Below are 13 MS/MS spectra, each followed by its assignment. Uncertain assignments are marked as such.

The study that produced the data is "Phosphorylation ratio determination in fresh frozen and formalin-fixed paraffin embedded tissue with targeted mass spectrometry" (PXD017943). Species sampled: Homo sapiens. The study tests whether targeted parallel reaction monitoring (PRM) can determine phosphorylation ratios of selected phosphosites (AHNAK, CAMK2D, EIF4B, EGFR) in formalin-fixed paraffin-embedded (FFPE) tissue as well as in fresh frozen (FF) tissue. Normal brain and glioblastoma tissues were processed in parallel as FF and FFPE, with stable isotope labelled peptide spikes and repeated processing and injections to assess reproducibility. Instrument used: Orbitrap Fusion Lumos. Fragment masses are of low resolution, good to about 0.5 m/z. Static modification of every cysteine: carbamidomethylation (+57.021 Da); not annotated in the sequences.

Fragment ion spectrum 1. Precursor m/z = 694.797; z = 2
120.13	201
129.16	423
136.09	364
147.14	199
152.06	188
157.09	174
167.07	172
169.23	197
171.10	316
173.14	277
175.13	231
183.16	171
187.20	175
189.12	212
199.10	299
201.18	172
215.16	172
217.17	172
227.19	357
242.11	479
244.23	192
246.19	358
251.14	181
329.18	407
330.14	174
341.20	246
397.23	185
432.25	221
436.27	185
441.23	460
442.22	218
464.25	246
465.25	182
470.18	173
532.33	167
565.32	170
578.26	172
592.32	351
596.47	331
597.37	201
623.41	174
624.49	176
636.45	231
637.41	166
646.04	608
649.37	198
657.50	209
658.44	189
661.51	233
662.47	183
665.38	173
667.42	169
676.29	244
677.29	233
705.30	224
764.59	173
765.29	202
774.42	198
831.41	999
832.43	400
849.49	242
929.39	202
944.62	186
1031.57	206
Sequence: TSASIGS(+79.97)LCADAR (firm)
Mods: phosphorylation on S7 | Elemental formula: C51H90N17O24PS | Bonds covered: 8 of 12 | Order not fixed by the main ion series: T1-S2, S4-I5, G6-S7, A10-D11
What each peak is:
mz,ion
175.13,y1
246.19,y2
432.25,y4
592.32,y5
705.30,y6
929.39,y8
565.32,y10++
189.12,b2
157.09,y1-H2O
774.42,y7-H3PO4
831.41,y8-H3PO4
1031.57,y10-H3PO4
171.10,b2-H2O
242.11,b3-H2O
329.18,b4-H2O
646.04,parent-H3PO4++
832.43,y8-H3PO4 isotope

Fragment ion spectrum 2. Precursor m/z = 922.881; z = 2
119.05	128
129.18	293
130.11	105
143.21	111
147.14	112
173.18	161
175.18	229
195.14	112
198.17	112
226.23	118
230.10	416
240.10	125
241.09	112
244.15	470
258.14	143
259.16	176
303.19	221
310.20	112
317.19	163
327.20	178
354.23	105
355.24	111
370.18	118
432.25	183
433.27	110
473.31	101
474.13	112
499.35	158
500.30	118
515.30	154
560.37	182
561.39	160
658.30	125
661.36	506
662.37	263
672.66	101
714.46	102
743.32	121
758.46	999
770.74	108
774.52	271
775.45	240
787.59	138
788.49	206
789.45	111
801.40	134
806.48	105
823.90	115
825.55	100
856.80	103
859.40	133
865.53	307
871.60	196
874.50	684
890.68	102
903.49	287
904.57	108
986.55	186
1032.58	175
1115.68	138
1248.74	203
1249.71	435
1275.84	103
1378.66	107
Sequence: TAS(+79.97)QEGCQELTQEQR (good) or T(+79.97)ASQEGCQELTQEQR (speculative)
Mods: phosphorylation on S3 | Elemental formula: C68H114N23O33PS | Bonds covered: 9 of 14 | Order not fixed by the main ion series: T1-A2, S3-E5, G6-Q8
What each peak is (best match):
mz,ion
175.18,y1
303.19,y2
432.25,y3
560.37,y4
661.36,y5
774.52,y6
903.49,y7
1248.74,y10
173.18,b2
370.18,b4-H3PO4
499.35,b5-H3PO4
662.37,y5 isotope
904.57,y7 isotope

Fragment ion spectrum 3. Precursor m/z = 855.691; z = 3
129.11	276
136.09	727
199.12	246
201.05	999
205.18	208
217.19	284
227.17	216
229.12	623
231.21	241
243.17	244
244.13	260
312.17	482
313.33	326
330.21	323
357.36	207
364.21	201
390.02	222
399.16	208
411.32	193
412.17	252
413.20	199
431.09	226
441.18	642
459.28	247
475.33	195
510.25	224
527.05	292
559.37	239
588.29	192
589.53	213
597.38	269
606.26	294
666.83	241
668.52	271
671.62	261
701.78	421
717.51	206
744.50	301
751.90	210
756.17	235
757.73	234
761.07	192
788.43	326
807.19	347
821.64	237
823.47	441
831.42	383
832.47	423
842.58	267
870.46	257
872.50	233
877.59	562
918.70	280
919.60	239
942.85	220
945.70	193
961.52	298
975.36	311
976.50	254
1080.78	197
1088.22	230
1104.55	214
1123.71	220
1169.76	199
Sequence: DLTEFSELEYSEM(+15.99)GSSFSVS(+79.97)PK (firm)
Mods: oxidation on M13 and phosphorylation on S20 | Elemental formula: C108H162N23O45PS | Bonds covered: 12 of 21 | Order not fixed by the main ion series: D1-L2, S6-E7, L8-M13, G14-S15, P21-K22
What each peak is:
mz,ion
244.13,y2
411.32,y3
510.25,y4
597.38,y5
744.50,y6
831.42,y7
975.36,y9
872.50,y15++
229.12,b2
330.21,b3
459.28,b4
606.26,b5
129.11,y1-H2O
227.17,y2-NH3
877.59,y9-H3PO4
1104.55,y10-H2O
312.17,b3-H2O
441.18,b4-H2O
588.29,b5-H2O
201.05,a2
823.47,parent-H3PO4+++
136.09,immonium Y

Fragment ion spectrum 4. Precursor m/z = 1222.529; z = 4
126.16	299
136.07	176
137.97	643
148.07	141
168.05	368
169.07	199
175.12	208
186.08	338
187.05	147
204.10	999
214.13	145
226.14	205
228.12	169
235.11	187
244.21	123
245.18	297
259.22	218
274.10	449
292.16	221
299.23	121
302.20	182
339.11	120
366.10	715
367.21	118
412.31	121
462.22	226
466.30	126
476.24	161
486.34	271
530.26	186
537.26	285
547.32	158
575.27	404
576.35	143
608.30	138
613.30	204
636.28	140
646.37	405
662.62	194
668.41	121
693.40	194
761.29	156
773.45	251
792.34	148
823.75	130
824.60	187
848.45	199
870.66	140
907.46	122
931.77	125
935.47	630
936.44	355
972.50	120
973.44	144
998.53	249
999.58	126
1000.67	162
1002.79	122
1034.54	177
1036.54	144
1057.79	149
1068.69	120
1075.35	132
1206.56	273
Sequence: unidentified

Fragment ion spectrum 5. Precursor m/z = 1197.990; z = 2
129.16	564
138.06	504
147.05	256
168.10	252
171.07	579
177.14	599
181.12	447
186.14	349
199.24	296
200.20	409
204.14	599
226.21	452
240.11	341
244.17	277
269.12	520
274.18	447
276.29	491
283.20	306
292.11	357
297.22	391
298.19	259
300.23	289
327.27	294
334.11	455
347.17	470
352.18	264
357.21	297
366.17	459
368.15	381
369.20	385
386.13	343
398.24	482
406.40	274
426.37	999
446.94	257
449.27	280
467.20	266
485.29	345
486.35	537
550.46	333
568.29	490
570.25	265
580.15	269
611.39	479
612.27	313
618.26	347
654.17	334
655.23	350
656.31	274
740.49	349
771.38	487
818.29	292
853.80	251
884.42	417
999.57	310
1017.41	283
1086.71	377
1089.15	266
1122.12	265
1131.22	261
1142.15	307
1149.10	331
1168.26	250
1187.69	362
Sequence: TPQASTYS(+79.97)YETSDLCYTAEK (speculative) or TPQAST(+79.97)YSYETSDLCYTAEK (speculative) or TPQAS(+79.97)TYSYETSDLCYTAEK (speculative)
What each peak is (best match):
mz,ion
147.05,y1
276.29,y2
347.17,y3
611.39,y5
771.38,y6
884.42,y7
1187.69,y10
740.49,y12++
199.24,b2
327.27,b3
398.24,b4
485.29,b5
129.16,y1-H2O
181.12,b2-H2O
467.20,b5-H2O
568.29,b6-H2O
818.29,b8-H3PO4
171.07,a2
999.57,y8 or y16++
1149.10,parent-H3PO4++

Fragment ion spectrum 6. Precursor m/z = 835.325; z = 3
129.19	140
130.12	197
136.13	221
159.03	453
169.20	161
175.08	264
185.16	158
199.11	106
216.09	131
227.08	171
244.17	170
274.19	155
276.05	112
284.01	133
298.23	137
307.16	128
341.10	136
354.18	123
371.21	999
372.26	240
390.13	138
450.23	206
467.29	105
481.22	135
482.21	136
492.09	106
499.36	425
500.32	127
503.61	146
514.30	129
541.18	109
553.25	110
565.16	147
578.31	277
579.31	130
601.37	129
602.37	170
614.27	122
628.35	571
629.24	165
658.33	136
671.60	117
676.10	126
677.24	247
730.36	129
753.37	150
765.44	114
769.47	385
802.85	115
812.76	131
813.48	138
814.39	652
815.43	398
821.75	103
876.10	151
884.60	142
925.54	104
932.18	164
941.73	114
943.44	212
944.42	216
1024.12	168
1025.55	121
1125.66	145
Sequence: SADCS(+79.97)VQTDDEDSAEWEQPVR (fair) or SADCSVQTDDEDS(+79.97)AEWEQPVR (speculative) or S(+79.97)ADCSVQTDDEDSAEWEQPVR (speculative) or SADCSVQT(+79.97)DDEDSAEWEQPVR (speculative)
What each peak is (best match):
mz,ion
175.08,y1
274.19,y2
371.21,y3
499.36,y4
628.35,y5
814.39,y6
943.44,y7
354.18,y3-NH3
481.22,y4-H2O
482.21,y4-NH3
802.85,parent-H3PO4+++
372.26,y3 isotope
500.32,y4 isotope
629.24,y5 isotope
815.43,y6 isotope

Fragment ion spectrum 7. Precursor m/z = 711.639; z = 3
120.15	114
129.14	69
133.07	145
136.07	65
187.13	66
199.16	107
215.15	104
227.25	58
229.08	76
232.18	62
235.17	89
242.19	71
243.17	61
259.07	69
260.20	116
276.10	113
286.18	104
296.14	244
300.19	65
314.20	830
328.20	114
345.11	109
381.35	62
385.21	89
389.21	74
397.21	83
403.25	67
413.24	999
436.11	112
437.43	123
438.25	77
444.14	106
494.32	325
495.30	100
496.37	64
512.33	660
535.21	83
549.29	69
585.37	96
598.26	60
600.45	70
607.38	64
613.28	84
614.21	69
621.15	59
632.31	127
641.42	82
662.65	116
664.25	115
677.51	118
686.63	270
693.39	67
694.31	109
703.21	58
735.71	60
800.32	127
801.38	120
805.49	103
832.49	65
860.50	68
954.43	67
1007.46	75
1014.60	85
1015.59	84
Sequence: DCCVEPGTELS(+79.97)PTLPHQL (good)
Mods: phosphorylation on S11 | Elemental formula: C86H138N23O34PS2 | Bonds covered: 9 of 17 | Order not fixed by the main ion series: D1-C2, P6-S11, P12-T13, Q17-L18
What each peak is:
mz,ion
260.20,y2
397.21,y3
199.16,y3++
494.32,y4
607.38,y5
805.49,y7
403.25,y7++
276.10,b2
436.11,b3
535.21,b4
664.25,b5
242.19,y2-H2O
954.43,y8-H2O
686.63,y13-H3PO4++ or y12++
800.32,b7-H2O or y14++
495.30,y4 isotope

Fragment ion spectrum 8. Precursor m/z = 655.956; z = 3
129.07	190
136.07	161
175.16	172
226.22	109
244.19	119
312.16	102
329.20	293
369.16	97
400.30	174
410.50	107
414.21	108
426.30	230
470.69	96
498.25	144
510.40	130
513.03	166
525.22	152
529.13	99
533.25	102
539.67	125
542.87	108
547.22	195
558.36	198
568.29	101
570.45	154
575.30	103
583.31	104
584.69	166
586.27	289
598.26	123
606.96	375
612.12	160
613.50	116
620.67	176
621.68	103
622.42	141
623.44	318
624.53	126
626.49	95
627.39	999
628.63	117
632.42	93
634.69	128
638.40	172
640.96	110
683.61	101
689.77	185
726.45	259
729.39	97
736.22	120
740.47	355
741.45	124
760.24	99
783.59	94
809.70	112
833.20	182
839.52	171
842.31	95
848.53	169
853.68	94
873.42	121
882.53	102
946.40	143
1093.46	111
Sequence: RS(+79.97)YVSSGEM(+15.99)M(+15.99)VGGLAPGR (tentative) or RSY(+79.97)VSSGEM(+15.99)M(+15.99)VGGLAPGR (speculative) or RSYVS(+79.97)SGEM(+15.99)M(+15.99)VGGLAPGR (speculative) or RSYVSS(+79.97)GEM(+15.99)M(+15.99)VGGLAPGR (speculative)
What each peak is (best match):
mz,ion
175.16,y1
329.20,y3
400.30,y4
570.45,y6
627.39,y7
726.45,y8
873.42,y9
740.47,y15++
244.19,b3++
586.27,b4
760.24,b6
946.40,b8
1093.46,b9
547.22,b9++
620.67,b10++
312.16,y3-NH3
226.22,b2-H3PO4
568.29,b4-H2O
498.25,b9-H3PO4++
129.07,a1
575.30,b5-H3PO4 or y11++
623.44,parent-H3PO4+++
136.07,immonium Y

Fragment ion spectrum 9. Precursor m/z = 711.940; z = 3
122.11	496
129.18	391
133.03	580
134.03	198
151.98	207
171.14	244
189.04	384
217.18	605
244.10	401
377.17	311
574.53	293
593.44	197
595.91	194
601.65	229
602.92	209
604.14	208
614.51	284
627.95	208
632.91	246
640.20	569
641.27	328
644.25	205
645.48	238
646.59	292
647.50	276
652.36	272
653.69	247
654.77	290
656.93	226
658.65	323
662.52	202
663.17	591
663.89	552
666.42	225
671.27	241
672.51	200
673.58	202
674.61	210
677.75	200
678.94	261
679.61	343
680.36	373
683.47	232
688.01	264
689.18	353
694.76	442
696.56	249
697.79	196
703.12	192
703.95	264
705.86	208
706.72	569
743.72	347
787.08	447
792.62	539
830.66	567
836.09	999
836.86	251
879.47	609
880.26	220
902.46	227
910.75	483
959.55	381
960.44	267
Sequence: TDCSSGDASRPSSDNADS(+79.97)PK (good)
Mods: phosphorylation on S18 | Elemental formula: C77H125N26O41PS | Bonds covered: 7 of 19 | Order not fixed by the main ion series: T1-D2, G6-A8, S9-S13, D14-S18, P19-K20
What each peak is:
mz,ion
244.10,y2
671.27,y12++
792.62,y15++
836.09,y16++
879.47,y17++
959.55,y18++
640.20,y18+++
217.18,b2
377.17,b3
654.77,b13++
129.18,y1-H2O
902.46,y9-H3PO4
787.08,y16-H3PO4++
189.04,a2
679.61,parent-H3PO4+++

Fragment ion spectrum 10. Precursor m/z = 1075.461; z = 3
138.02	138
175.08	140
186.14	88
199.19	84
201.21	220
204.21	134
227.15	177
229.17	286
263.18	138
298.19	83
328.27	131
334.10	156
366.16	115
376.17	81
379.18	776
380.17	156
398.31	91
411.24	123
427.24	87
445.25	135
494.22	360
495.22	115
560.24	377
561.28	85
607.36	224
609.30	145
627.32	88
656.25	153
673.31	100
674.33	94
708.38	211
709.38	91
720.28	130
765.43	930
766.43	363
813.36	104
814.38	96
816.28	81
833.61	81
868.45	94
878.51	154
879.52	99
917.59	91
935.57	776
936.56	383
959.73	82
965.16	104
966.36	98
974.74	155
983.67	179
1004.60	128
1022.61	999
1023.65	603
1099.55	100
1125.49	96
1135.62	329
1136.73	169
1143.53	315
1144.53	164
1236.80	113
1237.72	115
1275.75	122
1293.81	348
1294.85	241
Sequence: EVVTSEDGS(+79.97)DCPEAM(+15.99)DLGTLSGIGTLDGFR (tentative) or EVVTS(+79.97)EDGSDCPEAM(+15.99)DLGTLSGIGTLDGFR (tentative) or EVVT(+79.97)SEDGSDCPEAM(+15.99)DLGTLSGIGTLDGFR (speculative)
What each peak is (best match):
mz,ion
175.08,y1
379.18,y3
494.22,y4
607.36,y5
708.38,y6
765.43,y7
878.51,y8
935.57,y9
1022.61,y10
1135.62,y11
1236.80,y12
1293.81,y13
983.67,y19++
229.17,b2
328.27,b3
1099.55,b10
1004.60,y10-H2O
1275.75,y13-H2O
411.24,b4-H2O
627.32,b6-H2O
201.21,a2
917.59,b17-H3PO4++ or y9-H2O
380.17,y3 isotope
495.22,y4 isotope
709.38,y6 isotope
766.43,y7 isotope
879.52,y8 isotope
936.56,y9 isotope
1023.65,y10 isotope
1136.73,y11 isotope
1294.85,y13 isotope

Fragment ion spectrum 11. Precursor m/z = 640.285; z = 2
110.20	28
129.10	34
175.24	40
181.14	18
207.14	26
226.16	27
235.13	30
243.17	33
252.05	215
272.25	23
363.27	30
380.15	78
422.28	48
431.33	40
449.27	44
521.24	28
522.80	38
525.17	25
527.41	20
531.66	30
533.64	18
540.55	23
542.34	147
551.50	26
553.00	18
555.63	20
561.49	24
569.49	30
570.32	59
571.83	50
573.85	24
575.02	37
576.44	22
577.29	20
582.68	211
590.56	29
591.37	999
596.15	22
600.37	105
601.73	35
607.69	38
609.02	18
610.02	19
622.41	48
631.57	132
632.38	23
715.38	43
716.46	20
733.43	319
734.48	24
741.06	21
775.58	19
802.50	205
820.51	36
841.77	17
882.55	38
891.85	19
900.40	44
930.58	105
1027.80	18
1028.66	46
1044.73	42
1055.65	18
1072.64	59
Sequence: HNKS(+79.97)PTLSCR (firm)
Mods: phosphorylation on S4 | Elemental formula: C48H83N18O19PS | Bonds covered: 6 of 9 | Order not fixed by the main ion series: P5-L7, S8-C9
What each peak is:
mz,ion
175.24,y1
422.28,y3
733.43,y6
900.40,y7
1028.66,y8
571.83,y9++
252.05,b2
380.15,b3
715.38,y6-H2O
802.50,y7-H3PO4
882.55,y7-H2O
930.58,y8-H3PO4
1044.73,y9-H3PO4
235.13,b2-NH3
363.27,b3-NH3
449.27,b4-H3PO4
591.37,parent-H3PO4++
631.57,parent-H2O++
734.48,y6 isotope

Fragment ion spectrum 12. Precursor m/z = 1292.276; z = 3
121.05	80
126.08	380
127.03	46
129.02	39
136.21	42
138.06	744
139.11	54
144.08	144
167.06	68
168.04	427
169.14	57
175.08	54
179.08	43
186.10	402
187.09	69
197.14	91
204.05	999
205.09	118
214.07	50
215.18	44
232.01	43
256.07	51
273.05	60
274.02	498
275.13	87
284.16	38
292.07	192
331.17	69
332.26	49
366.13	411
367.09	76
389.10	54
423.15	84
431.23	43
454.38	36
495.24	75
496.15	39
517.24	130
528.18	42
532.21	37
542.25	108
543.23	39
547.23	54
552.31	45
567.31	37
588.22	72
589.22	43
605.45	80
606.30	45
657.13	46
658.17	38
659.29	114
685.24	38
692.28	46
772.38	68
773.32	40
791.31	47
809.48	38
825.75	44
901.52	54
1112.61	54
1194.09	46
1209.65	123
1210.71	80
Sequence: no reliable match

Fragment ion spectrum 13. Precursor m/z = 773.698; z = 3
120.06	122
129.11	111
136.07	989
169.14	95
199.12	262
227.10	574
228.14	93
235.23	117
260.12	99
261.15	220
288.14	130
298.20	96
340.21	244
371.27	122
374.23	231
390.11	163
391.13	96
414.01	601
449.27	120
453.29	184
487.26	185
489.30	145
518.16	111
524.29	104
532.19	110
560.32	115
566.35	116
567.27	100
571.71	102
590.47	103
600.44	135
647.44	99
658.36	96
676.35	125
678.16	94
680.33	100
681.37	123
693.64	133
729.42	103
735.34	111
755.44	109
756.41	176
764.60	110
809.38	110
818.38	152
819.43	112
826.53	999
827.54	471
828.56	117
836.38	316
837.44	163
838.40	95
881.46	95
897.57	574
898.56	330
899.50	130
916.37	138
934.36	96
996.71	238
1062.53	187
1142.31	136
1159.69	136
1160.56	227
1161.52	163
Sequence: TWT(+79.97)FCGTPEYVAPEIILNK (fair) or TWTFCGT(+79.97)PEYVAPEIILNK (speculative) or T(+79.97)WTFCGTPEYVAPEIILNK (speculative)
What each peak is (best match):
mz,ion
261.15,y2
374.23,y3
487.26,y4
600.44,y5
729.42,y6
826.53,y7
414.01,y7++
897.57,y8
449.27,y8++
996.71,y9
1159.69,y10
693.64,y12++
288.14,b2
934.36,b7
1160.56,b9
129.11,y1-H2O
371.27,b3-H3PO4
518.16,b4-H3PO4
735.34,b6-H3PO4
836.38,b7-H3PO4
916.37,b7-H2O
260.12,a2
120.06,immonium F
136.07,immonium Y
827.54,y7 isotope
837.44,b7-H3PO4 isotope
898.56,y8 isotope
1161.52,b9 isotope